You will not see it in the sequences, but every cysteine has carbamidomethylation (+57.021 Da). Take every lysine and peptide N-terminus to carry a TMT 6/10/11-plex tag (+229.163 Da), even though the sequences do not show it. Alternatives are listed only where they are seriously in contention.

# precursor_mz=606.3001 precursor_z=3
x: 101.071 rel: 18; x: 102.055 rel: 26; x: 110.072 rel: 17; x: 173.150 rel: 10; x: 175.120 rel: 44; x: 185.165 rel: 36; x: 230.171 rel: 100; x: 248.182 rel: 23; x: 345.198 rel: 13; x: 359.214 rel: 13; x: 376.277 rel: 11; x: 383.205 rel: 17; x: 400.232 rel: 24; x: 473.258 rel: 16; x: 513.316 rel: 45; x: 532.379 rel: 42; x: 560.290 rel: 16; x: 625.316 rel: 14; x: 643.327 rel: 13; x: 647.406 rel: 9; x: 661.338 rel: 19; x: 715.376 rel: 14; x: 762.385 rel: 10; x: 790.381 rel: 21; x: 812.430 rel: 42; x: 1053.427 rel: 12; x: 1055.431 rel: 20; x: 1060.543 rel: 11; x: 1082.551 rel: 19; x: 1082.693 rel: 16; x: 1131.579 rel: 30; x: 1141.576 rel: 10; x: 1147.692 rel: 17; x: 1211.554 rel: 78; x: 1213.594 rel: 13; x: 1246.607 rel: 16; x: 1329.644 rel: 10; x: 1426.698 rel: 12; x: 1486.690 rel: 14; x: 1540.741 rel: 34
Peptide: DQSTEQSPSDLPQR (confidence 0.99)
Molecular formula: C71[13C]4H122N21[15N]O30
Theoretical neutral mass: 1815.8802 Da
Explained intensity: 47%
Bond coverage: 10 of 13
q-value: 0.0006
Species: Homo sapiens
Neutral mass: 1815.878 Da
Order not fixed by the main ion series: Q6-S7, S9-D10, P12-Q13
Annotated peaks: 101.07 -> imm. Q; 102.06 -> imm. E; 175.12 -> y1; 230.17 -> intact tag; 345.20 -> b1; 383.21 -> y3-NH3; 400.23 -> y3; 473.26 -> b2; 513.32 -> y4; 560.29 -> b3; 643.33 -> b4-H2O; 661.34 -> b4; 715.38 -> y6; 762.39 -> a5; 790.38 -> b5; 812.43 -> y7

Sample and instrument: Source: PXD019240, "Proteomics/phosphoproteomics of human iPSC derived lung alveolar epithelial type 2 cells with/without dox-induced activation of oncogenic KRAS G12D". The sample was taken from Homo sapiens. The sample: strain: iPSC line with NKX2-1 GFP and SFTPC tdTomato reporters; material: iPSC-derived alveolar epithelial type 2 cells; genotype: doxycycline-inducible KRAS G12D in AAVS1; extract: whole proteome; tmt mix: doxycycline vs vehicle. Proteolysis was carried out with trypsin. Spectra were acquired on Q Exactive HF-X. Multiply charged fragments may be listed at their singly charged m/z, since the data were charge-deconvoluted.